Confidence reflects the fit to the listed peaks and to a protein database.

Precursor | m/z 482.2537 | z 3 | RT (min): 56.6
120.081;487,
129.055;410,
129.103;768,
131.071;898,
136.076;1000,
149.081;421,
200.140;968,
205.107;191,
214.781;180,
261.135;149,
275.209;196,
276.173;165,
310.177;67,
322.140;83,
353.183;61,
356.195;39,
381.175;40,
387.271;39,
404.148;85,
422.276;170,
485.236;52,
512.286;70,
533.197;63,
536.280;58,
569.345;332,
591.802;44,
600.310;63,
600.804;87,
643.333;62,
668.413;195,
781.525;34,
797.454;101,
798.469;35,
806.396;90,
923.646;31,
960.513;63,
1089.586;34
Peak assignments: 275.21 = y2, 422.28 = y3, 569.35 = y4, 668.41 = y5, 797.45 = y6, 960.51 = y7, 356.20 = b3, 485.24 = b4, 129.10 = y1-H2O, 536.28 = y8-H2O++, 600.31 = y9-H2O++, 600.80 = y9-NH3++, 200.14 = a2, 120.08 = immonium F, 136.08 = immonium Y
Proposed peptide: NIQEYEVFFKK (0.99)
PTMs: none; Molecular formula: C69H101N15O19; Precursor error: -0.4 ppm; Share of listed intensity explained: 58%; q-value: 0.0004; Protein: Eukaryotic translation initiation factor 3 subunit M (PF3D7_0418200, Q8I1Q5); Protein's organism: Plasmodium falciparum

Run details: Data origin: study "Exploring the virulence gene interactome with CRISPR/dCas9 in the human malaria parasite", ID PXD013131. The biological source of the sample is Plasmodium falciparum 3D7. Sample conditions: strain: 3D7. Digestion enzyme: trypsin. Fragmentation by HCD; spectra measured on Q Exactive HF-X.